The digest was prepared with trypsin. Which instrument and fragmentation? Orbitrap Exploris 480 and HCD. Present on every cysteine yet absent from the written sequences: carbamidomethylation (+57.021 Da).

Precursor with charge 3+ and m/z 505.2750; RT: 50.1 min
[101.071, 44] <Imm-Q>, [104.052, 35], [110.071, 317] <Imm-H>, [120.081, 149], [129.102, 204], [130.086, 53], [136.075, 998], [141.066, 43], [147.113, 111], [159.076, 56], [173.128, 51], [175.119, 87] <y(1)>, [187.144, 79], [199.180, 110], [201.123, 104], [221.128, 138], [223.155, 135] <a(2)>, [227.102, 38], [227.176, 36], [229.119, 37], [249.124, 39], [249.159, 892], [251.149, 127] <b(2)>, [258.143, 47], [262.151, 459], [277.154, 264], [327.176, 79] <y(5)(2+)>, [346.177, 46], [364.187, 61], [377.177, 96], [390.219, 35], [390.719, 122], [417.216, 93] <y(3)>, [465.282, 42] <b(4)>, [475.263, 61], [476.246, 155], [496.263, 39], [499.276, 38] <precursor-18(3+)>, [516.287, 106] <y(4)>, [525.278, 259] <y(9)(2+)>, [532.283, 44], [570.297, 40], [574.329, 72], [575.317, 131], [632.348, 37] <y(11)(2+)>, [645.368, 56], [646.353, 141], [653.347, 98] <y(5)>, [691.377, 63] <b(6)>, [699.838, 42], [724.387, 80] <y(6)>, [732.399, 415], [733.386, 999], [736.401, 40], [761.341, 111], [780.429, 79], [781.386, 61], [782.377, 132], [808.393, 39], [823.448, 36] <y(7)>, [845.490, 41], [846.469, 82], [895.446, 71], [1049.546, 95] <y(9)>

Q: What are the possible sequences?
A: HLTIPEVAHVNQR (prob. 90%)
Another precursor seems to contribute: YLSAVVNSR, charge 2, m/z 504.78; its peaks: y(2) 262.151, b(2) 277.154, b(3) 364.187, y(4) 475.263, y(5) 574.329, y(6) 645.368, y(7) 732.399